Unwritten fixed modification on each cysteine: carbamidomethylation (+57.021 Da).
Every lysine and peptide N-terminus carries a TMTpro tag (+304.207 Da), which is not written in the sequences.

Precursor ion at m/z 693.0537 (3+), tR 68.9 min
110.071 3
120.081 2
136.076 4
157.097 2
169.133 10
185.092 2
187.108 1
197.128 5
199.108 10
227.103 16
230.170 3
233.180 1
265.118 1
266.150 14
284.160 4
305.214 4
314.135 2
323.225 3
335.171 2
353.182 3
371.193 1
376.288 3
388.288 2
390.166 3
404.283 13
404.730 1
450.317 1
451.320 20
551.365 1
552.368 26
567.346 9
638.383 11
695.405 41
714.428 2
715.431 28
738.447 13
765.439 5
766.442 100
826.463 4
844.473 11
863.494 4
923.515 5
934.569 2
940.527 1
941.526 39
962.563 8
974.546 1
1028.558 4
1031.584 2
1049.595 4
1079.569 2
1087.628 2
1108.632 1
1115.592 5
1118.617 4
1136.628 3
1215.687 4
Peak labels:
- 136.076: immonium Y
- 157.097: int. SP-CO
- 169.133: int. PV-CO
- 185.092: int. SP
- 187.108: int. VS
- 197.128: int. PV
- 199.108: int. PE-CO
- 227.103: int. PE
- 265.118: int. YT
- 266.150: int. PVS-H2O
- 284.160: int. PVS
- 305.214: tag ion
- 314.135: int. SPE
- 371.193: int. PVSS
- 376.288: a1
- 390.166: int. PEY
- 404.283: b1
- 451.320: y1
- 552.368: y2
- 567.346: b2
- 638.383: b3
- 695.405: b4
- 715.431: y3
- 738.447: a5
- 766.442: b5
- 826.463: y4-H2O
- 844.473: y4
- 863.494: b6
- 923.515: y5-H2O
- 934.569: a7
- 941.526: y5
- 962.563: b7
- 1028.558: y6
- 1031.584: b8-H2O
- 1049.595: b8
- 1108.632: a9
- 1115.592: y7
- 1118.617: b9-H2O
- 1136.628: b9
Potential peptides:
* VYAGAPVSSPEYTK - confident
Mods: only the fixed ones | Formula: C83[13C]14H151N17[15N]4O28 | Calculated monoisotopic mass: 2076.1389 Da | Intensity explained: 92% | Bonds covered: 13 of 13 | Specificity: one end was not made by the enzyme

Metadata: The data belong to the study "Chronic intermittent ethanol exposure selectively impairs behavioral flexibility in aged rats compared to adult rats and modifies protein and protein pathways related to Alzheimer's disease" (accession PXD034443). Sample source (organism): Rattus norvegicus. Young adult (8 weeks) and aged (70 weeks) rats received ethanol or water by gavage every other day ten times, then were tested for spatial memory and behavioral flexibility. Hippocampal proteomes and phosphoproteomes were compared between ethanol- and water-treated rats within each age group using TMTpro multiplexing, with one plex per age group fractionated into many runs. Sample conditions: material: hippocampus; time: young adult (8 weeks old at start); tmt mix: ethanol gavage and water gavage rats; fraction: 6. Proteolysis was carried out with trypsin. Mass spectrometer used: Q Exactive HF.